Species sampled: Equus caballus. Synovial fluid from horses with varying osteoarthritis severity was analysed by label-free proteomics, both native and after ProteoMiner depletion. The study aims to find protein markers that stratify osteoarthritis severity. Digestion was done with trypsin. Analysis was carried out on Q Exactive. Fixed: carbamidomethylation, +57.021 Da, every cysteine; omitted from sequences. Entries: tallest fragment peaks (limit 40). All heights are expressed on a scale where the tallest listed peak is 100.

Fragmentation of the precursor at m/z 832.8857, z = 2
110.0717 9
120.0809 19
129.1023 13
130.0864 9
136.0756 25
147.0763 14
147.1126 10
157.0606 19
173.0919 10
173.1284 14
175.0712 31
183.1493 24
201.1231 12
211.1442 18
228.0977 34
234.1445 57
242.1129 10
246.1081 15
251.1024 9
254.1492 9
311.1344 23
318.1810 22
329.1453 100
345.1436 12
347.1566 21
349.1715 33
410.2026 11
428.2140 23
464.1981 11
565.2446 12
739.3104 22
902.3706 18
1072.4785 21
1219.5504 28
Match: SSATVFGLYSSTDN[Deamidated]SK 99%
PTMs: deamidation on N14
Chemical formula: C71H109N17O29
Backbone bonds with an ion: 12 of 15
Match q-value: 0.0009
Observed mass: 1663.757 Da
Order taken from the database: G7-L8
Identified fragments:
imm(F) 120.0809
y1-18 129.1023
y1-17 130.0864
imm(Y) 136.0756
a2 147.0763
y1 147.1126
b2-18 157.0606
internal AT 173.0919
internal TV-28 173.1284
b2 175.0712
internal TV 201.1231
b3-18 228.0977
y2 234.1445
b3 246.1081
internal YS 251.1024
internal FGL 318.1810
b4-18 329.1453
b4 347.1566
y3 349.1715
b5-18 428.2140
y4 464.1981
y5 565.2446
y7 739.3104
y8 902.3706
y10 1072.4785
y11 1219.5504